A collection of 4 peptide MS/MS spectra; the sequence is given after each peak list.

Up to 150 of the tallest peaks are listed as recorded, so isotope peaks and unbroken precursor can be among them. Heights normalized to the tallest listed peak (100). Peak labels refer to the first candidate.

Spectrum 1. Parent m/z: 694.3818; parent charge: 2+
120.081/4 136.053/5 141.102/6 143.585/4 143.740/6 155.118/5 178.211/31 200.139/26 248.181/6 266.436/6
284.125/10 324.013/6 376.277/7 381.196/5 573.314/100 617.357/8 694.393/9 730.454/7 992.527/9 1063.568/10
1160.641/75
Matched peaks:
- 617.36: y5
- 730.45: y6 +L
- 992.53: y8 +DF
- 1063.57: y9 +A
- 1160.64: y10 +P
- 200.14: a2
- 120.08: imm(F)
Match: NIPADFLESLLR
Confidence in the match: 90%
PTMs: none; Chemical formula: C63H102N16O19; Matched intensity: 40%; Precursor neutral mass: 1386.749 Da

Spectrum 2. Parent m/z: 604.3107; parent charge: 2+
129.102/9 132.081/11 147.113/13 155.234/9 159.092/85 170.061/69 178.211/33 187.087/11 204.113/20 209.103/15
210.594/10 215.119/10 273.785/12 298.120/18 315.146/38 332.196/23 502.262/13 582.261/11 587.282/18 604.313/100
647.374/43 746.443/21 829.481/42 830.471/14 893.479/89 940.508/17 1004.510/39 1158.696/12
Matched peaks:
- 147.11: y1 +K
- 332.20: y3 +GQ
- 647.37: y6 +TTI
- 746.44: y7 +V
- 893.48: y8 +M(+15.99)
- 315.15: b2 +WQ
- 129.10: y1-H2O
- 829.48: y8-CH4SO
- 1004.51: y9-NH3
- 502.26: y9-H2O²⁺
- 298.12: b2-NH3
- 604.31: precursor²⁺
- 159.09: imm(W)
Match: WQM(+15.99)VTTIGQK
Confidence in the match: 99%
PTMs: oxidation on M3; Chemical formula: C53H86N14O16S; Matched intensity: 66%; Protein's organism: Trichoplusia ni; Precursor neutral mass: 1206.607 Da

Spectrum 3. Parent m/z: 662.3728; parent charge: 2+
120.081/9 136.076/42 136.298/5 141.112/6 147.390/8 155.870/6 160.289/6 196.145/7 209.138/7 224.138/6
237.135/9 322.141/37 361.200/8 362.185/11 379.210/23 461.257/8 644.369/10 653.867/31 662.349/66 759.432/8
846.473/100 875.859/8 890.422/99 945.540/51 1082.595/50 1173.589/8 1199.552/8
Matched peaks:
- 759.43: y6
- 846.47: y7 +S
- 945.54: y8 +V
- 1082.60: y9 +H
- 379.21: b3 +QIH
- 224.14: b2-H2O
- 361.20: b3-H2O
- 362.19: b3-NH3
- 461.26: b4-NH3
- 653.87: precursor-NH3²⁺
- 209.14: int(HV-CO)
- 237.14: int(HV)
Match: QIHVSQITELR
Confidence in the match: 90%
PTMs: none; Chemical formula: C57H98N18O18; Matched intensity: 49%; Protein's organism: Trichoplusia ni; Precursor neutral mass: 1322.731 Da

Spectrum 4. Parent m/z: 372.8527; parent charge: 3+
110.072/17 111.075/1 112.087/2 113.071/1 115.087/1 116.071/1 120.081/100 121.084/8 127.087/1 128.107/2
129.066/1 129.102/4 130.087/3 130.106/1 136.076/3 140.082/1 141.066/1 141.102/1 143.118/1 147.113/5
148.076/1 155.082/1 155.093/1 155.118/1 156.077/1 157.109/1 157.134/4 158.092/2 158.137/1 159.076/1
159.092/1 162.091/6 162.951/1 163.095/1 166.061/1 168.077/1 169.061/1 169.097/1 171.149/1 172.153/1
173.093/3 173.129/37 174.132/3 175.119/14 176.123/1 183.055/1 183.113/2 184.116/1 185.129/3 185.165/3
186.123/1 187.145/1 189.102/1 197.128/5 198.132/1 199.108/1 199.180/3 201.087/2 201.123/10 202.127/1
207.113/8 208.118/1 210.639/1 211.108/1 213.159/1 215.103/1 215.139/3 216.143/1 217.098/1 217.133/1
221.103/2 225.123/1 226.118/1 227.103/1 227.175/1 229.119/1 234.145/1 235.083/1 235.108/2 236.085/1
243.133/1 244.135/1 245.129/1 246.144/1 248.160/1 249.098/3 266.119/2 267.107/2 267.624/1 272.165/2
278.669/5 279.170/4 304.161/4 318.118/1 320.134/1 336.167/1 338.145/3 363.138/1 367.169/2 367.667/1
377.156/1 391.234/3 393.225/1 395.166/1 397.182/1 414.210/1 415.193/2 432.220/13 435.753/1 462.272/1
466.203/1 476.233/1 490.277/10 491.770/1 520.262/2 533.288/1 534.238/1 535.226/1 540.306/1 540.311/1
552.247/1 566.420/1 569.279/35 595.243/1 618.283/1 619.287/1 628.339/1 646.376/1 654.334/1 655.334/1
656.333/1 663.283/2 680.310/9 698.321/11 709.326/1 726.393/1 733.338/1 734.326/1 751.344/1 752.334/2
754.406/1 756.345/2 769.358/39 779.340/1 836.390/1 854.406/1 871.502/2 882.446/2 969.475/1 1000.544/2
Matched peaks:
- 175.12: y1 +R
- 304.16: y2 +E
- 432.22: y3 +Q
- 569.28: y4 +H
- 698.32: y5 +E
- 769.36: y6 +A
- 882.45: y7 +I
- 969.48: y8 +S
- 235.11: b2 +FS
- 157.11: y1-H2O
- 158.09: y1-NH3
- 414.21: y3-H2O
- 415.19: y3-NH3
- 552.25: y4-NH3
- 680.31: y5-H2O
- 751.34: y6-H2O
- 752.33: y6-NH3
- 476.23: y8-H2O²⁺
- 217.10: b2-H2O
- 207.11: a2
- 157.13: int(IA-CO)
- 173.09: int(AE-CO)
- 173.13: int(SI-CO)
- 183.11: int(SI-H2O)
- 185.13: int(IA)
- 201.09: int(AE)
- 201.12: int(SI)
- 249.10: int(EH-H2O)
- 267.11: int(EH)
- 320.13: int(AEH-H2O)
- 338.15: int(AEH)
- 377.16: int(EHQ-H2O)
- 395.17: int(EHQ)
- 466.20: int(AEHQ)
- 110.07: imm(H)
- 112.09: imm(R-NH3)
- 120.08: imm(F)
- 111.08: imm(H) isotope
- 121.08: imm(F) isotope
- 158.14: int(IA-CO) isotope
- 174.13: int(SI-CO) isotope
- 176.12: y1 isotope
- 184.12: int(SI-H2O) isotope
- 202.13: int(SI) isotope
- 208.12: a2 isotope
Match: FSIAEHQER
Confidence in the match: 99%
PTMs: none; Chemical formula: C48H73N15O16; Matched intensity: 72%; Precursor neutral mass: 1115.536 Da

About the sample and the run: Species listed for the study: Spodoptera frugiperda and Trichoplusia ni. The proteins were cleaved with trypsin. The peak lists were processed by MaxQuant, which moves fragments of known charge to their 1+ m/z.